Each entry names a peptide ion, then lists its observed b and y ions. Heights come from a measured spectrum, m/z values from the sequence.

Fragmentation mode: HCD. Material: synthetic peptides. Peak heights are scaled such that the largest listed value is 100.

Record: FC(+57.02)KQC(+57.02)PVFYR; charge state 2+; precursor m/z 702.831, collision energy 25
1. 175.119/8 "y1"
2. 308.106/69 "b2"
3. 338.182/7 "y2"
4. 436.201/22 "b3"
5. 485.251/24 "y3"
6. 549.282/100 "y8 2+"
7. 564.260/39 "b4"
8. 629.297/54 "y9 2+"
9. 681.372/74 "y5"
10. 724.291/26 "b5"
11. 841.403/83 "y6"
12. 920.412/7 "b7"
13. 969.461/100 "y7"
14. 1067.480/6 "b8"
15. 1097.556/65 "y8"

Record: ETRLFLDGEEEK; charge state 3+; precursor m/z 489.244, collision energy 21
1. 147.113/3 "y1"
2. 203.103/1 "y3 2+"
3. 250.645/1 "b4 2+"
4. 267.624/1 "y4 2+"
5. 276.155/4 "y2"
6. 296.135/5 "y5 2+"
7. 324.179/6 "b5 2+"
8. 353.648/19 "y6 2+"
9. 380.721/6 "b6 2+"
10. 405.198/7 "y3"
11. 410.190/16 "y7 2+"
12. 438.235/3 "b7 2+"
13. 466.745/1 "b8 2+"
14. 483.724/2 "y8 2+"
15. 500.283/3 "b4"
16. 531.267/1 "b9 2+"
17. 534.241/5 "y4"
18. 591.262/42 "y5"
19. 618.317/4 "y10 2+"
20. 647.351/22 "b5"
21. 668.841/3 "y11 2+"
22. 706.289/100 "y6"
23. 760.435/6 "b6"
24. 819.373/18 "y7"
25. 875.462/2 "b7"

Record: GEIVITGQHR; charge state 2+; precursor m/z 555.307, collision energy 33
1. 175.119/39 "y1"
2. 187.071/42 "b2"
3. 300.155/64 "b3"
4. 356.198/12 "y6 2+"
5. 399.224/20 "b4"
6. 405.733/11 "y7 2+"
7. 497.258/38 "y4"
8. 598.306/100 "y5"
9. 711.390/95 "y6"
10. 810.458/54 "y7"
11. 923.542/11 "y8"

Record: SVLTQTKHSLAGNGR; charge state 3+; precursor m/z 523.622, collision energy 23
1. 175.119/1 "y1"
2. 187.108/33 "b2"
3. 300.192/10 "b3"
4. 337.683/3 "y7 2+"
5. 401.239/3 "b4"
6. 403.205/9 "y4"
7. 406.212/6 "y8 2+"
8. 448.253/7 "b8 2+"
9. 470.260/2 "y9 2+"
10. 474.242/21 "y5"
11. 491.769/15 "b9 2+"
12. 520.783/12 "y10 2+"
13. 529.298/1 "b5"
14. 548.311/13 "b10 2+"
15. 583.830/7 "b11 2+"
16. 584.813/12 "y11 2+"
17. 587.326/9 "y6"
18. 612.341/1 "b12 2+"
19. 630.346/1 "b6"
20. 635.337/58 "y12 2+"
21. 674.358/9 "y7"
22. 691.879/100 "y13 2+"
23. 741.413/1 "y14 2+"
24. 811.417/3 "y8"

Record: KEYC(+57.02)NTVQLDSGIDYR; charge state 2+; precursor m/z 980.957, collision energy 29
1. 175.119/10 "y1"
2. 258.145/6 "b2"
3. 338.182/100 "y2"
4. 421.208/10 "b3"
5. 453.209/9 "y3"
6. 581.239/6 "b4"
7. 623.315/8 "y5"
8. 695.282/4 "b5"
9. 710.347/40 "y6"
10. 796.329/6 "b6"
11. 825.374/22 "y7"
12. 852.388/2 "y14 2+"
13. 895.398/15 "b7"
14. 938.458/23 "y8"
15. 1023.456/6 "b8"
16. 1066.516/37 "y9"
17. 1136.541/7 "b9"
18. 1165.585/23 "y10"
19. 1251.567/8 "b10"
20. 1266.632/10 "y11"
21. 1380.675/6 "y12"
22. 1540.706/2 "y13"

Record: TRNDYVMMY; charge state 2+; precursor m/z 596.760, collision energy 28
1. 182.081/31 "y1"
2. 258.156/1 "b2"
3. 313.122/28 "y2"
4. 325.648/1 "b5 2+"
5. 375.182/3 "b6 2+"
6. 440.703/2 "b7 2+"
7. 444.162/4 "y3"
8. 487.226/7 "b4"
9. 650.289/14 "b5"
10. 749.358/57 "b6"
11. 880.398/100 "b7"
12. 1011.439/30 "b8"

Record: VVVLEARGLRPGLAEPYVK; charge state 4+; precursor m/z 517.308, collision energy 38
1. 147.113/86 "y1"
2. 199.144/60 "b2"
3. 246.181/43 "y2"
4. 298.213/3 "b3"
5. 409.245/3 "y3"
6. 487.271/3 "y9 2+"
7. 506.297/26 "y4"
8. 509.632/12 "y14 3+"
9. 552.646/2 "y15 3+"
10. 565.322/1 "y10 2+"
11. 590.340/20 "y16 3+"
12. 623.363/100 "y17 3+"
13. 635.340/1 "y5"
14. 650.375/2 "y12 2+"
15. 656.386/36 "y18 3+"
16. 706.377/4 "y6"
17. 716.443/2 "b14 2+"
18. 763.944/3 "y14 2+"
19. 780.965/5 "b15 2+"
20. 828.465/2 "y15 2+"
21. 876.483/6 "y8"
22. 885.007/2 "y16 2+"
23. 911.023/8 "b17 2+"
24. 973.535/4 "y9"

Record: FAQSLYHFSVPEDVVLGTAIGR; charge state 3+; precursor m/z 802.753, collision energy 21
1. 175.119/1 "y1"
2. 219.113/1 "b2"
3. 232.140/7 "y2"
4. 344.211/1 "y7 2+"
5. 345.224/10 "y3"
6. 347.171/2 "b3"
7. 393.745/2 "y8 2+"
8. 416.262/9 "y4"
9. 434.203/1 "b4"
10. 443.279/1 "y9 2+"
11. 517.309/16 "y5"
12. 541.259/5 "b9 2+"
13. 547.287/2 "b5"
14. 574.331/100 "y6"
15. 590.793/4 "b10 2+"
16. 613.841/73 "y12 2+"
17. 639.319/2 "b11 2+"
18. 663.375/2 "y13 2+"
19. 687.415/55 "y7"
20. 703.841/3 "b12 2+"
21. 761.354/22 "b13 2+"
22. 786.483/31 "y8"
23. 810.888/44 "b14 2+"
24. 847.410/2 "b7"
25. 848.954/1 "y16 2+"
26. 860.422/33 "b15 2+"
27. 885.552/4 "y9"
28. 916.965/11 "b16 2+"
29. 930.486/3 "y17 2+"
30. 945.475/4 "b17 2+"
31. 994.478/1 "b8"
32. 995.999/2 "b18 2+"
33. 1000.579/5 "y10"
34. 1030.544/3 "y19 2+"
35. 1031.518/2 "b19 2+"
36. 1081.510/4 "b9"
37. 1094.573/2 "y20 2+"
38. 1129.621/2 "y11"
39. 1180.579/46 "b10"
40. 1226.674/9 "y12"
41. 1406.674/1 "b12"
42. 1521.701/3 "b13"
43. 1620.769/3 "b14"
44. 1719.838/1 "b15"

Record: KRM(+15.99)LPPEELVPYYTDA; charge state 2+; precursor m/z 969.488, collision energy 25
1. 205.082/1 "y2"
2. 285.203/2 "b2"
3. 306.130/3 "y3"
4. 469.193/9 "y4"
5. 499.260/2 "b8 2+"
6. 545.323/12 "b4"
7. 555.802/5 "b9 2+"
8. 605.337/19 "b10 2+"
9. 632.256/2 "y5"
10. 642.376/2 "b5"
11. 653.863/5 "b11 2+"
12. 729.309/100 "y6"
13. 735.395/15 "b12 2+"
14. 816.926/29 "b13 2+"
15. 828.377/9 "y7"
16. 867.450/18 "b14 2+"
17. 868.471/5 "b7"
18. 924.964/36 "b15 2+"
19. 941.461/4 "y8"
20. 997.514/4 "b8"
21. 1110.598/8 "b9"
22. 1209.666/74 "b10"
23. 1393.652/4 "y12"
24. 1469.782/3 "b12"